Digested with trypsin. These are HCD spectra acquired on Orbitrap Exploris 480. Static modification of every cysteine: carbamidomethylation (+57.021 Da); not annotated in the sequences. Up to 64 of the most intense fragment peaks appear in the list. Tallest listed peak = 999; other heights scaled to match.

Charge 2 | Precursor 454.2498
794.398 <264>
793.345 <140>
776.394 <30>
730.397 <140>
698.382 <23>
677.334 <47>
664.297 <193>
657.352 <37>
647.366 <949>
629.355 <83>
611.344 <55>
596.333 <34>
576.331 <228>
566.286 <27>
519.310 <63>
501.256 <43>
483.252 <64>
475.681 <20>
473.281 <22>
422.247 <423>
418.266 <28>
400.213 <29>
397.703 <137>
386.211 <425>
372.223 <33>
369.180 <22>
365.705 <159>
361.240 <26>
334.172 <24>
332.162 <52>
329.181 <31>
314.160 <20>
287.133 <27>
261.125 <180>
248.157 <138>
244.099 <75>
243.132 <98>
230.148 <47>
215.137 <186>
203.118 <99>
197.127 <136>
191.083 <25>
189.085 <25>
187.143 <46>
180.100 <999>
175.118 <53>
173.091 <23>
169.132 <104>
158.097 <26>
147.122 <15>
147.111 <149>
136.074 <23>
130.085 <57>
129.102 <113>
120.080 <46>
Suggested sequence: LM[Oxidation]AGTGLTK (prob. 99%)
Formula: C38H70N10O13S | Theoretical neutral mass: 906.4845 Da | Share of listed intensity explained: 52% | Precursor neutral mass: 906.485 Da
Identified fragments: 147.111 (y_1) | 248.157 (y_2) | 361.240 (y_3) | 418.266 (y_4) | 519.310 (y_5) | 576.331 (y_6) | 647.366 (y_7) | 794.398 (y_8) | 397.703 (y_8++) | 261.125 (b_2) | 332.162 (b_3) | 129.102 (y_1-H2O) | 130.085 (y_1-NH3) | 230.148 (y_2-H2O) | 629.355 (y_7-H2O) | 776.394 (y_8-H2O) | 365.705 (y_8-CH4SO++) | 197.127 (b_2-CH4SO) | 483.252 (b_6-CH4SO) | 596.333 (b_7-CH4SO) | 422.247 (precursor-CH4SO++) | 287.133 (internal-AGTG) | 329.181 (internal-GTGL)